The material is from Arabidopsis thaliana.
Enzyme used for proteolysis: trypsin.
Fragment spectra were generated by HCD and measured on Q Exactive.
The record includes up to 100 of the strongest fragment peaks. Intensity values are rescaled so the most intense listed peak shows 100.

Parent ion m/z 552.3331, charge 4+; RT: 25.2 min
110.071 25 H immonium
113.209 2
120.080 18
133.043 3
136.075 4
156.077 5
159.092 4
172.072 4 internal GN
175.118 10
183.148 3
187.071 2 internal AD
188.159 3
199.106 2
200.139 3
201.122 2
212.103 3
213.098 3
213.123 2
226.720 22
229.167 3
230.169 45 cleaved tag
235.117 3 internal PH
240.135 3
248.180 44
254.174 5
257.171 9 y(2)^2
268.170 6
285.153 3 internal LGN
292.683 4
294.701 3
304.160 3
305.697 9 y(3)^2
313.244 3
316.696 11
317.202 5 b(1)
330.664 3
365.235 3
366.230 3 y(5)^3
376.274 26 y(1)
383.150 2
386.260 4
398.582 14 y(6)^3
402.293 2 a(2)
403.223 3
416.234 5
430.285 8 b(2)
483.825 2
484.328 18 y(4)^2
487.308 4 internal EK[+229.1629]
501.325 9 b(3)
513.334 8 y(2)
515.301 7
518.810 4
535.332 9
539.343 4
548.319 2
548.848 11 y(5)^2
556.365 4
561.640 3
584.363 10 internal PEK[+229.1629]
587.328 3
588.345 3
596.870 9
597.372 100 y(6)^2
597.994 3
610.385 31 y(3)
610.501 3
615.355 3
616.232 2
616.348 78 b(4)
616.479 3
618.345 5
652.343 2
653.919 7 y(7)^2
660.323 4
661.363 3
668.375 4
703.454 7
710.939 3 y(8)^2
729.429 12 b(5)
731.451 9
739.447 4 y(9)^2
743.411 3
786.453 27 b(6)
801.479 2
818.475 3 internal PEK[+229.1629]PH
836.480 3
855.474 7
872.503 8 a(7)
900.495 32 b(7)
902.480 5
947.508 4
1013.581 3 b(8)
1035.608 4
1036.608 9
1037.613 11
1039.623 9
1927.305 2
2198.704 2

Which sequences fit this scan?
1. [+229.1629]-SLADLGNLPEK[+229.1629]PHK[+229.1629] (prob. 0.99)

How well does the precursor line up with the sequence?
Theoretical m/z 552.3345; mass error -2.6 ppm.

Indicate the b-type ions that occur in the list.
b1, b2, b3, b4, b5, b6, b7 and b8.

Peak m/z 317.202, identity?
The m/z 317.202 peak is b(1), meaning the first residue (S), charge 1+.

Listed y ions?
y1, y2, y3, y4, y5, y6, y7, y8 and y9.